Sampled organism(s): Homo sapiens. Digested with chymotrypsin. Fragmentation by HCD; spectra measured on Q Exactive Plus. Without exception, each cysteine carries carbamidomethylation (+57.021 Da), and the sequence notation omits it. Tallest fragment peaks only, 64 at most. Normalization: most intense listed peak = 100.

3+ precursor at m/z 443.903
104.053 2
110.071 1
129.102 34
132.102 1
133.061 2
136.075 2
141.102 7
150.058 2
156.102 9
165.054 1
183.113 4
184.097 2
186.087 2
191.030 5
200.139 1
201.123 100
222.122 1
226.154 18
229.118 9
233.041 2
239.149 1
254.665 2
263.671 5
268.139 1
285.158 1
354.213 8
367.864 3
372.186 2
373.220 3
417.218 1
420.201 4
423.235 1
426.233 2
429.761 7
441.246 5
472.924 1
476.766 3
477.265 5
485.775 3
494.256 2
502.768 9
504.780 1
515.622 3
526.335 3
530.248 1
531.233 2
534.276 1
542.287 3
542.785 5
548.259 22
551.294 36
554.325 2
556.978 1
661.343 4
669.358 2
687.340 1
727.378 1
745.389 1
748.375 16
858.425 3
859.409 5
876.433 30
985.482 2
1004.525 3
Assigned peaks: y1 +M = 150.058 | y3 +RN = 420.201 | y4 +Q = 548.259 | y5 +I = 661.343 | y6 +S = 748.375 | y7 +Q = 876.433 | y8 +K = 1004.525 | y8 2+ = 502.768 | y9 2+ +P = 551.294 | y9 3+ = 367.864 | b2 +DI = 229.118 | b6 = 669.358 | y4-H2O = 530.248 | y4-NH3 = 531.233 | y7-H2O = 858.425 | y7-NH3 = 859.409 | y8-NH3 2+ = 494.256 | y9-H2O 2+ = 542.287 | y9-NH3 2+ = 542.785 | a2 = 201.123 | internal-PK = 226.154 | internal-PKQ = 354.213 | internal-PKQS = 441.246 | internal-PKQSI = 554.325 | imm M = 104.053
Likeliest peptide: DIPKQSIQRNM, 99%
Molecular formula: C55H96N18O18S
Calculated monoisotopic mass: 1328.6871 Da
Matched intensity: 69%
Species: Homo sapiens
Order taken from the database: D1-I2, R9-N10